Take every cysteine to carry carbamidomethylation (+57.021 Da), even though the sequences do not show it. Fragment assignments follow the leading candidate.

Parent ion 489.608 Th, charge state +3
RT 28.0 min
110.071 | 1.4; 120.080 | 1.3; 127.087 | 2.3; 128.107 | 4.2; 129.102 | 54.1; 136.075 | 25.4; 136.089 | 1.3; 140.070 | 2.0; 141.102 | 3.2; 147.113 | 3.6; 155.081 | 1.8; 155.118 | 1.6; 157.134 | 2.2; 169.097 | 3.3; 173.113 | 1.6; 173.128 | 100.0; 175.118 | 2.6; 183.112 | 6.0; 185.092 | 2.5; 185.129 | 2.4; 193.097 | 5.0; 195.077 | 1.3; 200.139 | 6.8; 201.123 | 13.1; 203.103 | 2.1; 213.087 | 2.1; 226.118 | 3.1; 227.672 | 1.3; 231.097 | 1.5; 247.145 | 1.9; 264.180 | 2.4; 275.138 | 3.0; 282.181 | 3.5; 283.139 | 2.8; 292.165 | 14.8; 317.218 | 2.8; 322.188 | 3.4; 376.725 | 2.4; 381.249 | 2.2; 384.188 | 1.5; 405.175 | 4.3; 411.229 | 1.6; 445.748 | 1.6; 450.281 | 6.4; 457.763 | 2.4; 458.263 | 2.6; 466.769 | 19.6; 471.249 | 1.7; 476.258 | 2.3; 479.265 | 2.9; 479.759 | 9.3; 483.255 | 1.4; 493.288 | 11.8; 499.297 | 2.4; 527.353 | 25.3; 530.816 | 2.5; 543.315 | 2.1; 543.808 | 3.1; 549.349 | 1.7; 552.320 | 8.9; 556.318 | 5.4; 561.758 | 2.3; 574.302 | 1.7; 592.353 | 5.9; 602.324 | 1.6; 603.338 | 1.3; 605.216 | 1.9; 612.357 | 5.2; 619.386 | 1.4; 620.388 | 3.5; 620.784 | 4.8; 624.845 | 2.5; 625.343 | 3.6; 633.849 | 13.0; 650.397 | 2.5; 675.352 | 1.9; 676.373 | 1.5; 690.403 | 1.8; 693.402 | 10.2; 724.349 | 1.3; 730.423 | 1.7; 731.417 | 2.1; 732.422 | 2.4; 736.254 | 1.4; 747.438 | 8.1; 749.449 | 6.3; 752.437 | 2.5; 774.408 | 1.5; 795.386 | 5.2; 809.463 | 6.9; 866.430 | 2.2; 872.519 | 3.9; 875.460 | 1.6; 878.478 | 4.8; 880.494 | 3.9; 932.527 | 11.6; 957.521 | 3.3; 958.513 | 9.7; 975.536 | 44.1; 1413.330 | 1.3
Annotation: 175.118 y1; 322.188 y2; 493.288 y3; 247.145 y3(2+); 592.353 y4; 693.402 y5; 411.229 y6(2+); 878.478 y7; 975.536 y8; 552.320 y9(2+); 633.849 y10(2+); 690.403 y11(2+); 201.123 b2; 774.408 b7; 875.460 b8; 476.258 y3-NH3; 676.373 y5-NH3; 958.513 y8-NH3; 479.265 y8-H2O(2+); 479.759 y8-NH3(2+); 543.315 y9-H2O(2+); 543.808 y9-NH3(2+); 624.845 y10-H2O(2+); 625.343 y10-NH3(2+); 183.112 b2-H2O; 957.521 b9-NH3; 173.128 a2; 127.087 internal PG-CO; 155.081 internal PG; 283.139 internal PGQ; 292.165 internal YK; 384.188 internal PGQT; 483.255 internal PGQTV; 120.080 imm(F); 136.075 imm(Y)
Suggested sequence: SIYKPGQTVK[+43.0058]FR
Probability correct: 0.90
Modified residues: carbamylation on K10
Elemental formula: C67H107N19O18
Intensity explained: 53%
Cleavages seen: 11 of 11
Source protein: Alpha-2-macroglobulin (A2M, P01023)
Residues: 136-147
Protein's organism: Homo sapiens
Observed mass: 1465.802 Da

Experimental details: The sample under study is from Homo sapiens. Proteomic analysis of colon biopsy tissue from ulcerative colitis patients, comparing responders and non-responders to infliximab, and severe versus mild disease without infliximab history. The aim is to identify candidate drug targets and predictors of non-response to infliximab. The protease used was trypsin. Spectra from Orbitrap Exploris 480, fragmentation method HCD.